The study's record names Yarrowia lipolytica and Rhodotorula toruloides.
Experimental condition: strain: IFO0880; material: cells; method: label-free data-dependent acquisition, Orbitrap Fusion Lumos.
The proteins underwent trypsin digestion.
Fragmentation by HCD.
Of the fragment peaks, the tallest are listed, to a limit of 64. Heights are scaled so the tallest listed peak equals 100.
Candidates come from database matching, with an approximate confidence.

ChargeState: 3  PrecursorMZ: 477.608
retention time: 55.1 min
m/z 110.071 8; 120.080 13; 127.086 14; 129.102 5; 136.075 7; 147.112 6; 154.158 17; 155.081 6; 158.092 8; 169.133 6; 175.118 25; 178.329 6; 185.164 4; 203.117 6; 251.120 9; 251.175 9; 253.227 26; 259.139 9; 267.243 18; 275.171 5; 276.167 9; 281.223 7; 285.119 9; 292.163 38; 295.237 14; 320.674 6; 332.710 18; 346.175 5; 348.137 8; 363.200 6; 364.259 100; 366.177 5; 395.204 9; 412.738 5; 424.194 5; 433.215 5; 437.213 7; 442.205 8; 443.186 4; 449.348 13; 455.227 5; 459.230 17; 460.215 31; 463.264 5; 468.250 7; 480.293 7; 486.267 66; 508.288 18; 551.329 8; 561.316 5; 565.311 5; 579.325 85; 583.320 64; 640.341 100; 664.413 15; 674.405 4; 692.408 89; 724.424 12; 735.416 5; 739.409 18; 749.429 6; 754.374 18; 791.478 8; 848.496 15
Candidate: SGIHLAIVGPPNAGK (confidence 99%)
Elemental formula: C64H107N19O18; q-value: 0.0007; Precursor neutral mass: 1429.802 Da; Order not shown by the fragments: S1-H4, P11-N12, A13-G14
Marked peaks: 640.341 -> y7, 692.408 -> b7, 579.325 -> b6, 486.267 -> y5, 583.320 -> y6, 292.163 -> y6++, 739.409 -> y8, 508.288 -> b5, 664.413 -> a7, 848.496 -> b9, 127.086 -> GP-CO internal, 395.204 -> b4, 791.478 -> b8, 551.329 -> a6, 110.071 -> imm(H), 437.213 -> PPNAG internal, 480.293 -> a5, 155.081 -> GP internal, 147.112 -> y1, 320.674 -> y7++, 275.171 -> y3, 561.316 -> b6-H2O, 366.177 -> GPPN internal, 129.102 -> y1-H2O, 674.405 -> b7-H2O